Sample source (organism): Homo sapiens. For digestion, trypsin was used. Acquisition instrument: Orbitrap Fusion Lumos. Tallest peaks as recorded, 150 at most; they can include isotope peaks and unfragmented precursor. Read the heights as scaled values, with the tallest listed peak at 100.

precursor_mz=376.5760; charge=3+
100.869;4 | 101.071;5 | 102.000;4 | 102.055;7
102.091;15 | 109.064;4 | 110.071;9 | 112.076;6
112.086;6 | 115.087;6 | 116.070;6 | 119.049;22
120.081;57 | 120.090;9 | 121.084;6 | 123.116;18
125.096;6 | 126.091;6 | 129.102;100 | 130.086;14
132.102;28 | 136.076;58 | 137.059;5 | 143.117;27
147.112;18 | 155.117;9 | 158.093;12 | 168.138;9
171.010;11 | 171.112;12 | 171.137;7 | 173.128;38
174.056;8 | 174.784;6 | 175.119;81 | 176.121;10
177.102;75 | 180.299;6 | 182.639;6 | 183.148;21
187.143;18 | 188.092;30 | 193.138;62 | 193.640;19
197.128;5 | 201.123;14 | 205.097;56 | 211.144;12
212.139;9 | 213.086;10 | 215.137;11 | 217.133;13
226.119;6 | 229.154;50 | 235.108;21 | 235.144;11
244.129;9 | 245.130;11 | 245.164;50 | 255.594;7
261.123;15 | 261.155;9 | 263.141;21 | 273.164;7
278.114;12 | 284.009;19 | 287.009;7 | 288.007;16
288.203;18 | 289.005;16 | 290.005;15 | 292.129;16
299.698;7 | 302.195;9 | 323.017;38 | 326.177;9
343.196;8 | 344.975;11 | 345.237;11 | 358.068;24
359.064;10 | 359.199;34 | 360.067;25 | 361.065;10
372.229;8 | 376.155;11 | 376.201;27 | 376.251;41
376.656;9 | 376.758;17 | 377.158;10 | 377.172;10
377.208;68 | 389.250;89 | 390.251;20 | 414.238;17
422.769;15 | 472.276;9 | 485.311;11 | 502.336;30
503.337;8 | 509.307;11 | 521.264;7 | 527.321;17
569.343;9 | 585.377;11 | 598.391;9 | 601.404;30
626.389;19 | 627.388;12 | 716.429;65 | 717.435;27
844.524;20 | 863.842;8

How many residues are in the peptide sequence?
Peptide length = 10 residues.

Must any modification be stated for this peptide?
Nope.

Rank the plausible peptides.
IGLKDVITLR [high]

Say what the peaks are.
m/z 175.119: y1 +R
m/z 288.203: y2 +L
m/z 389.250: y3 +T
m/z 502.336: y4 +I
m/z 601.404: y5 +V
m/z 716.429: y6 +D
m/z 844.524: y7 +K
m/z 422.769: y7++
m/z 171.112: b2 +IG
m/z 527.321: b5 +LKD
m/z 626.389: b6 +V
m/z 158.093: y1-NH3
m/z 372.229: y3-NH3
m/z 485.311: y4-NH3
m/z 509.307: b5-H2O
m/z 143.117: a2
m/z 598.391: a6
m/z 343.196: internal KDV
m/z 414.238: internal GLKD
m/z 112.086: imm(R-NH3)
m/z 176.121: y1 M+1
m/z 390.251: y3 M+1
m/z 503.337: y4 M+1
m/z 627.388: b6 M+1
m/z 717.435: y6 M+1

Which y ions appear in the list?
y1, y2, y3, y4, y5, y6 and y7.

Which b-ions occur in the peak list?
b2, b5 and b6.

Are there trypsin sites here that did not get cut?
The count is 1, after K4.